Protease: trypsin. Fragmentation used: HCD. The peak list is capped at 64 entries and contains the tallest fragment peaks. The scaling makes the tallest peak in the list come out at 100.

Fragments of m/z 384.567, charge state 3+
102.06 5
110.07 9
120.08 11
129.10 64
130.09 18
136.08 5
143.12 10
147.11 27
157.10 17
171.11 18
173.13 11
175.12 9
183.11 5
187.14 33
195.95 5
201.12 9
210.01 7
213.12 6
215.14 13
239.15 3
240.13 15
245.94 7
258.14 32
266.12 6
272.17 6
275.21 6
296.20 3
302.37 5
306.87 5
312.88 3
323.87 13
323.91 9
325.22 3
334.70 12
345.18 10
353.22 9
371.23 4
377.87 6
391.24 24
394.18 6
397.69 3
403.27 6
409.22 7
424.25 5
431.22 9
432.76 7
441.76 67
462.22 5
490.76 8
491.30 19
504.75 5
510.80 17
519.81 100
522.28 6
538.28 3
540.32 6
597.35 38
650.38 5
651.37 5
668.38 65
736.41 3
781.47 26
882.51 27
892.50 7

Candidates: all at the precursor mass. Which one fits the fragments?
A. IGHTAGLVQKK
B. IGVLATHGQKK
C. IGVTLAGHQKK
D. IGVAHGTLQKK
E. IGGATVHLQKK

C, peptide IGVTLAGHQKK. The b and y ions that match come to 7 for A, 9 for B, 15 for C, 8 for D and 6 for E.

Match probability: 99%
Peak labels:
y1+: 147.11
y2+: 275.21
y3+: 403.27
y4+: 540.32
y5+: 597.35
y6+: 668.38
y6++: 334.70
y7+: 781.47
y7++: 391.24
y8+: 882.51
y8++: 441.76
y9++: 491.30
y10++: 519.81
b2+: 171.11
b4+: 371.23
y1-H2O+: 129.10
y1-NH3+: 130.09
y8-H2O++: 432.76
y10-H2O++: 510.80
b4-H2O+: 353.22
a2+: 143.12
internal GV: 157.10
internal VT-CO: 173.13
internal VT-H2O: 183.11
internal TL-CO: 187.14
internal VT: 201.12
internal TL: 215.14
internal GVT-H2O: 240.13
internal GVT: 258.14
internal HQ: 266.12
internal AGHQ: 394.18
Imm-H: 110.07